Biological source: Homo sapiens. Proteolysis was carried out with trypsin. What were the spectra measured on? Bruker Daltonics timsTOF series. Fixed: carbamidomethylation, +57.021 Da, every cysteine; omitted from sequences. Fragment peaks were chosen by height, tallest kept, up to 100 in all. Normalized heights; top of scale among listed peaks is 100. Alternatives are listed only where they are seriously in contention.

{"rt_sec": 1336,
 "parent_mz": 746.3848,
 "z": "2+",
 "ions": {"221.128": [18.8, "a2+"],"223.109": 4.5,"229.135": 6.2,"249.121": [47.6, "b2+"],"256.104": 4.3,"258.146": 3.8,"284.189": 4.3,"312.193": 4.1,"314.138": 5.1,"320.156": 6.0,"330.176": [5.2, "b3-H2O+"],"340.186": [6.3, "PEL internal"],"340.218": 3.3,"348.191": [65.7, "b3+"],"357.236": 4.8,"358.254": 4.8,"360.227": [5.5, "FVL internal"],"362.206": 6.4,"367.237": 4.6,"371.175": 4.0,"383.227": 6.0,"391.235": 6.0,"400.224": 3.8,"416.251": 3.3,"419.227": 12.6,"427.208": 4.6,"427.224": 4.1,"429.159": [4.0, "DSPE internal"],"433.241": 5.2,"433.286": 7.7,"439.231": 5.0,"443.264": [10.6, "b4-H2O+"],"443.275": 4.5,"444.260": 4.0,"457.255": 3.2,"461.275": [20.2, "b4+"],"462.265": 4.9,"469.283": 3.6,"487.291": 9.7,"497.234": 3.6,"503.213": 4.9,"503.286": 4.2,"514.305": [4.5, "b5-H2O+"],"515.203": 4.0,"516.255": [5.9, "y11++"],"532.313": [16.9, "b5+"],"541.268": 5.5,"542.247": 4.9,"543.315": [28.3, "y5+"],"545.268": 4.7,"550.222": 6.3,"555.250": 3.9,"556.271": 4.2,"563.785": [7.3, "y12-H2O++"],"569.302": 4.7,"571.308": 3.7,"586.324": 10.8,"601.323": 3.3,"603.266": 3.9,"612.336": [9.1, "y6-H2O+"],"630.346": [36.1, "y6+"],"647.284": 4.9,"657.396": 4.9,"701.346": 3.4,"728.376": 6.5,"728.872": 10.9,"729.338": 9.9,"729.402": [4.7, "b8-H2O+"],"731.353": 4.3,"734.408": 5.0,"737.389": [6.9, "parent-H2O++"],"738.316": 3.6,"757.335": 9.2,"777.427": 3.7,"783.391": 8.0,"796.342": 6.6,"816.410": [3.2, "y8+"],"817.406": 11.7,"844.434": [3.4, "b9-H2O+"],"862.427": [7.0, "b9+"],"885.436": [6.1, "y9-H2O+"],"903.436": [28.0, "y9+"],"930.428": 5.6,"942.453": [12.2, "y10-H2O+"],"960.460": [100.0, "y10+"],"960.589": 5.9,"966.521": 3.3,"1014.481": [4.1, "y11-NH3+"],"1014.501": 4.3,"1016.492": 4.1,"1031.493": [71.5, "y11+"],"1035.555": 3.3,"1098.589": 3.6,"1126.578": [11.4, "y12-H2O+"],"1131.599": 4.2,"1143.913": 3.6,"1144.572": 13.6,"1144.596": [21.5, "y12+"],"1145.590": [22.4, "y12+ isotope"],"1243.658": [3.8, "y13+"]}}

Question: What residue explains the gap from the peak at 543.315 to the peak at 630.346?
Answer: It works out to 87.031, which fits serine (S) (residue mass 87.032).

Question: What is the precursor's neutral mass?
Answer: 1490.755 Da, found by subtracting 1.00728 from the m/z and multiplying the difference by 2.

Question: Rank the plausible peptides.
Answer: TFVLAGSADSPELGK, probability 99%